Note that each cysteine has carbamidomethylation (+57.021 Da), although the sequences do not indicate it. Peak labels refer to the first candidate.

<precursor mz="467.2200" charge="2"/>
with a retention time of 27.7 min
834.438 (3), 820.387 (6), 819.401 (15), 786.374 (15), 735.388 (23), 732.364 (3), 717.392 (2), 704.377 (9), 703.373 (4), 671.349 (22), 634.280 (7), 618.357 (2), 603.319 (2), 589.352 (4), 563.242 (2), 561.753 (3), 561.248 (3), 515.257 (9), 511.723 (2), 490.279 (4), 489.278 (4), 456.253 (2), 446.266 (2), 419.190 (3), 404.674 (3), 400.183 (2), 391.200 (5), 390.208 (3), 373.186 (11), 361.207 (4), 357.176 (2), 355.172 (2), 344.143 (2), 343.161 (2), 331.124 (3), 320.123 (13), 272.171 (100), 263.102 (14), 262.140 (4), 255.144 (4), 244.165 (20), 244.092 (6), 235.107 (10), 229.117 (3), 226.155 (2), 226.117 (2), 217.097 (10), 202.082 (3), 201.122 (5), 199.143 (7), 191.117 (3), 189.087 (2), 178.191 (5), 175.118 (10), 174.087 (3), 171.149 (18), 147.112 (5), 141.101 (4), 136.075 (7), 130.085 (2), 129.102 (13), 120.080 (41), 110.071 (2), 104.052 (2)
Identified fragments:
* 244.17 = y2
* 819.40 = y7
* 129.10 = y1-H2O
* 147.11 = y1
* 202.08 = b2
* 174.09 = a2
* 732.36 = y6
* 331.12 = b3
* 603.32 = y5
* 226.16 = y2-H2O
* 130.09 = y1-NH3
* 104.05 = immonium M
Best hit: NSELMDPK
Estimated confidence: leaning, 80%
Other possibilities: FDGVQDPR, doubtful, 5%
More than one peptide fits the precursor and some of the fragments.
Precursor neutral mass: 932.425 Da

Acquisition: The sample material stems from Homo sapiens. Experimental condition: material: retinal pigment epithelium, organelle-enriched fraction; clinical group: early AMD (Minnesota Grading System stage 2). Proteolysis was carried out with trypsin. Data were collected on Orbitrap Fusion Lumos.